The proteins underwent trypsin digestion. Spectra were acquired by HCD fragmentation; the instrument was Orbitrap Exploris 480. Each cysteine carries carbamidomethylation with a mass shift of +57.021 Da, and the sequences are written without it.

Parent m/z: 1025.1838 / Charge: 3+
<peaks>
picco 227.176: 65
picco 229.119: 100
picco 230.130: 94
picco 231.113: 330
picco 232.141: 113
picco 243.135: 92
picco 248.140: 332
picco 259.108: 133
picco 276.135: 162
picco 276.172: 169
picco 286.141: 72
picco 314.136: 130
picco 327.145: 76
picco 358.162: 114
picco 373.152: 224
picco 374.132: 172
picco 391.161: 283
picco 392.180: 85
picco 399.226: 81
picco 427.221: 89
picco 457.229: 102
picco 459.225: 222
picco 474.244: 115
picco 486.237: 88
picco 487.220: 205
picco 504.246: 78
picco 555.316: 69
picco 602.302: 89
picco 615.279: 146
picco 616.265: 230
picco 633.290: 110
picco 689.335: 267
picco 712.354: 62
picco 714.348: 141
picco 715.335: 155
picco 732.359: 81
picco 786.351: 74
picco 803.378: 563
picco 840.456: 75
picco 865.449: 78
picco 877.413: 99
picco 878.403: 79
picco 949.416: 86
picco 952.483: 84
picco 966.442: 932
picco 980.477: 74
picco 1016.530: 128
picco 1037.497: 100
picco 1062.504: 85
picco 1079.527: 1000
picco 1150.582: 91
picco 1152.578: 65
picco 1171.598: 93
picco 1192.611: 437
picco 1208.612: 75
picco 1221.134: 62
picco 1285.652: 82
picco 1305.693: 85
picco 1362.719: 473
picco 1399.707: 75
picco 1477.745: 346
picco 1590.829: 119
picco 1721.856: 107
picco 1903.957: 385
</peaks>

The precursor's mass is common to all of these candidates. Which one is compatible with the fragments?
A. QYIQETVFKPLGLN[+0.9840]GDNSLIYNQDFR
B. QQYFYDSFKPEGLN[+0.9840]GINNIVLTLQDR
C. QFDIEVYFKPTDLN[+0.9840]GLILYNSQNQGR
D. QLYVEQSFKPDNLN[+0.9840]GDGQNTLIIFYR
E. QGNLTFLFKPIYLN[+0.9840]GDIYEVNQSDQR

QFDIEVYFKPTDLN[+0.9840]GLILYNSQNQGR, choice C.

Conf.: 99%
Ions assigned: y2 at 232.141; y4 at 474.244; y5 at 602.302; y6 at 689.335; y7 at 803.378; y8 at 966.442; y9 at 1079.527; y10 at 1192.611; y11 at 1305.693; y12 at 1362.719; y13 at 1477.745; y14 at 1590.829; y17 at 1903.957; y17 2+ at 952.483; y18 2+ at 1016.530; y20 2+ at 1171.598; y21 2+ at 1221.134; y22 2+ at 1285.652; y24 2+ at 1399.707; b2 at 276.135; b3 at 391.161; b4 at 504.246; b5 at 633.290; b6 at 732.359; y7-NH3 at 786.351; y8-NH3 at 949.416; y9-NH3 at 1062.504; b2-NH3 at 259.108; b3-H2O at 373.152; b3-NH3 at 374.132; b4-H2O at 486.237; b4-NH3 at 487.220; b5-H2O at 615.279; b5-NH3 at 616.265; b6-H2O at 714.348; b6-NH3 at 715.335; b7-H2O at 877.413; b7-NH3 at 878.403; b9-H2O at 1152.578; a2 at 248.140; LI internal at 227.176; DI internal at 229.119; IE internal at 243.135; FK internal at 276.172; LN[+0.9840]G internal at 286.141; PTD internal at 314.136; DIE internal at 358.162; EVY internal at 392.180; LN[+0.9840]GL internal at 399.226; PTDL internal at 427.221; DIEV internal at 457.229